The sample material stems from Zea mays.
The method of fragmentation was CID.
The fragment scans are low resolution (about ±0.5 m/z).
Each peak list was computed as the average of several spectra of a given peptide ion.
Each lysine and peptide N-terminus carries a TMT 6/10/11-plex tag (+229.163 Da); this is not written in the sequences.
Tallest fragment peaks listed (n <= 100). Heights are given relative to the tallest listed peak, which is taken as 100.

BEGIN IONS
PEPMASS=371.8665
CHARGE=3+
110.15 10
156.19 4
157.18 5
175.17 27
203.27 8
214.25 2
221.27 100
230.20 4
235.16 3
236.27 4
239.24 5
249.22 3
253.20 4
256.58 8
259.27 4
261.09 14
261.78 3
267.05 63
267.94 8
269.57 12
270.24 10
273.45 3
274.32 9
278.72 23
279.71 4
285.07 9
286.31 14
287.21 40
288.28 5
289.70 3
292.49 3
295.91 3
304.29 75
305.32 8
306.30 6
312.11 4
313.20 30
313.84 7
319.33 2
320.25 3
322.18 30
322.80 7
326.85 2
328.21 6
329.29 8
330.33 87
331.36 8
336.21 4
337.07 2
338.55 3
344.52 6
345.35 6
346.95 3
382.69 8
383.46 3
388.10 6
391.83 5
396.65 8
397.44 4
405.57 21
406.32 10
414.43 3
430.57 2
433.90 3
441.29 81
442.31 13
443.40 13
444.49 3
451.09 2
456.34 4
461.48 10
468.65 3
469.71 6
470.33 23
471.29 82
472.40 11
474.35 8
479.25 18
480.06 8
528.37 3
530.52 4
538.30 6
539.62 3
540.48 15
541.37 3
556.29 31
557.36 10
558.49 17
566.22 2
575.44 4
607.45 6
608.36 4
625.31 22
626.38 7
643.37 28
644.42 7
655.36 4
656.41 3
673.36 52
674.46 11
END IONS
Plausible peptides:
#1 GALSDHER, probability 99%
Elemental formula: C43[13C]4H77N14[15N]O16 | Share of listed intensity explained: 62% | Bond coverage: 6 of 7 | Protein match: ATP synthase subunit alpha, mitochondrial (ATPA, P05494) | Protein's organism: Zea mays
Fragment assignments: immonium H 110.15; y1 175.17; y3++ 221.27; a1 259.27; y4++ 278.72; b1 287.21; y2 304.29; y5++ 322.18; a2 330.33; y3 441.29; y3 13C 442.31; a3 443.40; b7-H2O++ 461.48; b7++ 470.33; b3 471.29; b3 13C 472.40; y4 556.29; y4 13C 557.36; b4 558.49; y5-H2O 625.31; y5-H2O 13C 626.38; y5 643.37; y5 13C 644.42; b5 673.36; b5 13C 674.46